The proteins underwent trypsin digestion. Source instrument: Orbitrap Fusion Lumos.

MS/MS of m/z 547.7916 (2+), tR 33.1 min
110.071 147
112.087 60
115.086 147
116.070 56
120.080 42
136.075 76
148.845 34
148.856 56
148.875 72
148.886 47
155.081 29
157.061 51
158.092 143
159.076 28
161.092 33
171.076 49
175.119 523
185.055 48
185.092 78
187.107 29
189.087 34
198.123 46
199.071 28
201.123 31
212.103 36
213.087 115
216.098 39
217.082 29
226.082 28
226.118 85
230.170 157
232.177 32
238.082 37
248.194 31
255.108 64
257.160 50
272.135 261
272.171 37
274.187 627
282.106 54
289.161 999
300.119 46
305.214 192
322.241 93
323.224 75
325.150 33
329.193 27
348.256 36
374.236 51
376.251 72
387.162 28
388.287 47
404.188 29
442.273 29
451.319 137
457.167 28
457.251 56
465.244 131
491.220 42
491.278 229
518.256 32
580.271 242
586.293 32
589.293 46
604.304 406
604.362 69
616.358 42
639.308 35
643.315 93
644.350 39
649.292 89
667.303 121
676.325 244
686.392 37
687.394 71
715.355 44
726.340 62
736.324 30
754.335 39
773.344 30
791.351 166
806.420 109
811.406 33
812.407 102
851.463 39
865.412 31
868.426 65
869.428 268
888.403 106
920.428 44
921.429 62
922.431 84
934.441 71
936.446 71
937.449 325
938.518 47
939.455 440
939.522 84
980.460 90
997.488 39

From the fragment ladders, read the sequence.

The precursor at m/z 547.7916, charge 2+, has a neutral mass of 1093.569 Da.

Start at 19.018 (water plus a proton) and follow the y series from the C-terminus:
y1 175.119: +156.101 = R
y2 289.161: +114.042 = N
y3 404.188: +115.027 = possibly D
y4 491.220: +87.032 = S
y5 604.304: +113.084 = L/I
Whole peptide (MH+) minus the last y ion: 490.27 = a gap that may be W, or A + D, or E + G, after taking off the terminal +304.21 (this step gives no order)

Stepping through the b ions from the N-terminus, beginning from a proton (1.007):
b1 376.251: +375.244 = A with the terminal +304.21
b2 491.278: +115.027 = D
b3 604.362: +113.084 = L/I
b5 806.420: +202.058 = a gap that may be A + M, or D + S (this step gives no order)
Difference between MH+ less water and the last b ion: 270.15 = a gap that may be N + R (this step gives no order)

Partial sequence: [TMTpro]-ADLS[115.027 Da]NR. Each L may be isoleucine.

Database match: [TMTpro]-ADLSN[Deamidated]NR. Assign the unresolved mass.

N[Deamidated] accounts for the 115.027 gap (calc. 115.027).
Its calculated mass is 1093.569 Da, and the precursor gives 1093.569.

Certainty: very high
Assigned peaks:
mz,ion
112.087,immonium R-NH3
158.092,y1-NH3
175.119,y1
272.135,y2-NH3
289.161,y2
305.214,intact tag
348.256,a1
376.251,b1
387.162,y3-NH3
404.188,y3
491.220,y4
491.278,b2
586.293,y5-H2O
604.304,y5
604.362,b3
806.420,b5